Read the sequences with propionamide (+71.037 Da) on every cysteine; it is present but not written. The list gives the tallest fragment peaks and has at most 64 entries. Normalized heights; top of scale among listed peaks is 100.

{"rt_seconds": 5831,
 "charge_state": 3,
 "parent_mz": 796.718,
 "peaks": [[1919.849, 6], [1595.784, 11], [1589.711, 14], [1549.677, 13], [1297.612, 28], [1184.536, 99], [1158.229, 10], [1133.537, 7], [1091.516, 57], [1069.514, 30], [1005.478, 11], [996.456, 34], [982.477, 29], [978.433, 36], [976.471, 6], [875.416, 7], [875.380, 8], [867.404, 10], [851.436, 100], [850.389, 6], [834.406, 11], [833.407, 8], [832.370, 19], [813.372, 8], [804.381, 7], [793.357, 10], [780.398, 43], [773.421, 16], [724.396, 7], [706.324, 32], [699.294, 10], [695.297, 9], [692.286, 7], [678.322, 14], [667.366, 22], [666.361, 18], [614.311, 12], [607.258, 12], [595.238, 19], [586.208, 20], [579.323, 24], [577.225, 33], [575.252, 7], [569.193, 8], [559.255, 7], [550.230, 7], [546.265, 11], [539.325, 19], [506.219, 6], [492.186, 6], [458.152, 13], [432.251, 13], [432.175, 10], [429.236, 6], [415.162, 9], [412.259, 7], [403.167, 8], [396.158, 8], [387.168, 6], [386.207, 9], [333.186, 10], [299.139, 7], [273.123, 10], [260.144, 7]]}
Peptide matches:
- LCDFGVSGQLIDSMANSFVGTR: confident
Modified residues: only the fixed ones; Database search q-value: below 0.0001; Observed mass: 2387.132 Da; Order not fixed by the main ion series: L1-D3, G20-R22
Matched peaks: a2 at 260.144 | y3 at 333.186 | b3 at 403.167 | int(LIDS) at 429.236 | y4 at 432.251 | b4 at 550.230 | y5 at 579.323 | b5 at 607.258 | y6 at 666.361 | b6 at 706.324 | y7 at 780.398 | b7 at 793.357 | b8-H2O at 832.370 | y16-NH3(2+) at 833.407 | y8-NH3 at 834.406 | b8 at 850.389 | y8 at 851.436 | b9 at 978.433 | y9 at 982.477 | y10 at 1069.514 | b10 at 1091.516 | y11 at 1184.536 | y12 at 1297.612 | y15 at 1595.784

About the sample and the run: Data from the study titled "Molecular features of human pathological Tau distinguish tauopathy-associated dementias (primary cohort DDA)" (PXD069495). Species sampled: Homo sapiens. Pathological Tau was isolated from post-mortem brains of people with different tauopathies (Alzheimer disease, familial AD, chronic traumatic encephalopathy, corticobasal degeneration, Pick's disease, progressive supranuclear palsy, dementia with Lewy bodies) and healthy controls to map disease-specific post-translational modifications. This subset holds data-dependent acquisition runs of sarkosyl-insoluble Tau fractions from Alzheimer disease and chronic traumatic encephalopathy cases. Recorded for this sample: material: cerebral cortex; clinical group: chronic traumatic encephalopathy; extract: sarkosyl-insoluble fraction. The proteins had been digested by trypsin. Tandem mass spectra were obtained on timsTOF Pro.